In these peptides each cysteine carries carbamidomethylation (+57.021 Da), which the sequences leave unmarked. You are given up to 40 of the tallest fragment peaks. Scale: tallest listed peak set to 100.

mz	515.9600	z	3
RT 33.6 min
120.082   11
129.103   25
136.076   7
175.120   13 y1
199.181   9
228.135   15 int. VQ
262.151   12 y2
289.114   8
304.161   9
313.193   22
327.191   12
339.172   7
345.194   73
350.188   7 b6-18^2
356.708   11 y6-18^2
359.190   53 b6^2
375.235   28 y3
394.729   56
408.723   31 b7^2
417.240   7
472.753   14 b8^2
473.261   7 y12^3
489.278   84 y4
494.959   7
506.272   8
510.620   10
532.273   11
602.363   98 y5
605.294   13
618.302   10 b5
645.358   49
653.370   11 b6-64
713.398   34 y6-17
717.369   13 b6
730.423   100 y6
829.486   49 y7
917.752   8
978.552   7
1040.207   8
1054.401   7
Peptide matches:
#1 KRGM[Oxidation]EVVQLNLSR, 99%
PTMs: oxidation on M4; Formula: C64H116N22O20S; Theoretical neutral mass: 1544.8457 Da; Matched intensity: 61%; Backbone bonds with an ion: 9 of 12; Protein match: Inositol-tetrakisphosphate 1-kinase (ITPK1, Q13572); Organism: Homo sapiens; Neutral mass: 1544.858 Da

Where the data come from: The sample under study is from Homo sapiens. The digesting enzyme was trypsin. The technique used to fragment the peptides was HCD.